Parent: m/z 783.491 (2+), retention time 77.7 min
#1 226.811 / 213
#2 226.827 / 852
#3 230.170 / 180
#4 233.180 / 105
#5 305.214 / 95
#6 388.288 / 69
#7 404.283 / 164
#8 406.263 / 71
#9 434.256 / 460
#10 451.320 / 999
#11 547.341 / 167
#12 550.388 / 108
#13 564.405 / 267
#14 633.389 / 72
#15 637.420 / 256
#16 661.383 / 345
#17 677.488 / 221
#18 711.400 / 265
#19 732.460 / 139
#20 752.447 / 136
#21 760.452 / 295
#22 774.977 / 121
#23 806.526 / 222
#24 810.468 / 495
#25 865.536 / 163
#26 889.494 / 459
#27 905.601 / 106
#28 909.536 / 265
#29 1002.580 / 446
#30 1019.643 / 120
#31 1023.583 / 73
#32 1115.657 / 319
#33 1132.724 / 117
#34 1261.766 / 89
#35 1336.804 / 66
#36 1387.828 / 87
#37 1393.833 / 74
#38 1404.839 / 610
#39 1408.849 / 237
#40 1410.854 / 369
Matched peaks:
| m/z | ion |
|---|---|
| 305.21 | whole tag |
| 406.26 | a1 |
| 434.26 | b1 |
| 451.32 | y1 |
| 547.34 | b2 |
| 564.41 | y2 |
| 633.39 | a3 |
| 661.38 | b3 |
| 677.49 | y3 |
| 732.46 | a4 |
| 760.45 | b4 |
| 774.98 | precursor-NH3 2+ |
| 806.53 | y4 |
| 889.49 | b5 |
| 905.60 | y5 |
| 1002.58 | b6 |
| 1019.64 | y6 |
| 1115.66 | b7 |
| 1132.72 | y7 |
Leading candidate: [+304.2071]-ELNVELLK[+304.2071]
Estimated confidence: confident
Alternatives: none in contention
Modifications: a TMTpro tag on the N-terminus and a TMTpro tag on K8 | Molecular formula: C59[13C]14H126N12[15N]4O20 | Cleavages seen: 7 of 7 | Observed mass: 1564.967 Da

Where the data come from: Proteins were proteolysed with trypsin. Analysis was carried out on Orbitrap Fusion Lumos.